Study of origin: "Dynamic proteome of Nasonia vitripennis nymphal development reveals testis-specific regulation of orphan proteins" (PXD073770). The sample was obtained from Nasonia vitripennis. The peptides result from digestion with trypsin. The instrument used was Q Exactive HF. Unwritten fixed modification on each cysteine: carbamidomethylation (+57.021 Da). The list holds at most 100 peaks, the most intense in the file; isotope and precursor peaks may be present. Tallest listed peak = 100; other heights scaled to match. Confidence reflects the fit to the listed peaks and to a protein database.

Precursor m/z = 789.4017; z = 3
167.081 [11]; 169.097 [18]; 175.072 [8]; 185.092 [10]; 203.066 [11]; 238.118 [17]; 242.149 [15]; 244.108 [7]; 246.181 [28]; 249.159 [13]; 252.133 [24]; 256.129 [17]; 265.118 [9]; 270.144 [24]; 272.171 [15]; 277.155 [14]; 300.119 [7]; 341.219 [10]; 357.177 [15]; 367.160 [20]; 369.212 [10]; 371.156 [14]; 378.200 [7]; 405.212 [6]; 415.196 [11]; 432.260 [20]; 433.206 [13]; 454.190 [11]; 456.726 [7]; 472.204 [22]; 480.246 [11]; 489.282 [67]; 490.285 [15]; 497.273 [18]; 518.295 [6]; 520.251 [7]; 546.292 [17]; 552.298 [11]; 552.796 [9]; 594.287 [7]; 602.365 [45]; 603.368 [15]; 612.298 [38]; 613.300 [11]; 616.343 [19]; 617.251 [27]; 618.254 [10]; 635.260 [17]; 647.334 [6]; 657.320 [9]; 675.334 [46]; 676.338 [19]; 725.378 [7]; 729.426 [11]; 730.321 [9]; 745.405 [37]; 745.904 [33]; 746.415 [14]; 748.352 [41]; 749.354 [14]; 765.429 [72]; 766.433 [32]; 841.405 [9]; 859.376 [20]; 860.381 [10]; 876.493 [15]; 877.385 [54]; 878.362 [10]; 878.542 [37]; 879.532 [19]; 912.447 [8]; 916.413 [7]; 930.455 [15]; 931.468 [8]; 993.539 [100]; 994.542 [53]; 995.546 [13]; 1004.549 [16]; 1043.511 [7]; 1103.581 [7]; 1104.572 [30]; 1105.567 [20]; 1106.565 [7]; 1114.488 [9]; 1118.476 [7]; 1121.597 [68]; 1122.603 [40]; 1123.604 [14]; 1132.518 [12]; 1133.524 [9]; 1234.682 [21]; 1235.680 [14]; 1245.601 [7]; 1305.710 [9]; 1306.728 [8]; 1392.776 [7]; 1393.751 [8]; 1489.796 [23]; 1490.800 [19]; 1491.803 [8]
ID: SDPATYLEPSALQDLYLGWVK
P(correct): 99%
Modifications: none; Molecular formula: C110H164N24O34; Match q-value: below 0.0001; Measured neutral mass: 2365.183 Da; Stretches of unproven order: S1-D2, Y6-L7, P9-S10, D14-L15, V20-K21
Labelled peaks: 246.18 -> y(2), 432.26 -> y(3), 489.28 -> y(4), 602.37 -> y(5), 765.43 -> y(6), 993.54 -> y(8), 497.27 -> y(8)²⁺, 1121.60 -> y(9), 1234.68 -> y(10), 1305.71 -> y(11), 1489.80 -> y(13), 745.41 -> y(13)²⁺, 203.07 -> b(2), 300.12 -> b(3), 371.16 -> b(4), 472.20 -> b(5), 748.35 -> b(7), 877.39 -> b(8), 1132.52 -> b(11), 1245.60 -> b(12), 1103.58 -> y(9)-H2O, 1104.57 -> y(9)-NH3, 552.30 -> y(9)-H2O²⁺, 454.19 -> b(5)-H2O, 617.25 -> b(6)-H2O, 859.38 -> b(8)-H2O, 175.07 -> a(2), 167.08 -> int(PS-H2O), 169.10 -> int(PA), 185.09 -> int(PS), 238.12 -> int(PSA-H2O), 242.15 -> int(LQ), 244.11 -> int(GW), 249.16 -> int(YL-CO), 252.13 -> int(PAT-H2O), 256.13 -> int(PSA), 265.12 -> int(TY), 270.14 -> int(PAT), 277.16 -> int(YL), 357.18 -> int(LQD), 369.21 -> int(PSAL), 378.20 -> int(TYL), 433.21 -> int(PATY), 520.25 -> int(YLGW), 546.29 -> int(PATYL), 612.30 -> int(PSALQD), 675.33 -> int(PATYLE), 490.29 -> y(4) M+1, 552.80 -> y(9)-H2O²⁺ M+1, 603.37 -> y(5) M+1, 613.30 -> int(PSALQD) M+1, 618.25 -> b(6)-H2O M+1, 676.34 -> int(PATYLE) M+1, 745.90 -> y(13)²⁺ M+1, 749.35 -> b(7) M+1, 766.43 -> y(6) M+1, 860.38 -> b(8)-H2O M+1, 994.54 -> y(8) M+1, 995.55 -> y(8) M+2, 1105.57 -> y(9)-NH3 M+1, 1106.57 -> y(9)-NH3 M+2, 1122.60 -> y(9) M+1, 1123.60 -> y(9) M+2, 1133.52 -> b(11) M+1, 1235.68 -> y(10) M+1, 1490.80 -> y(13) M+1, 1491.80 -> y(13) M+2
Apparently also in the isolation window: VAMQDATAQMAMLQFISSGLPR/3 at m/z 789.39, with 272.17 -> y(2), 616.34 -> y(6), 729.43 -> y(7), 876.49 -> y(8), 916.41 -> b(9), 1004.55 -> y(9)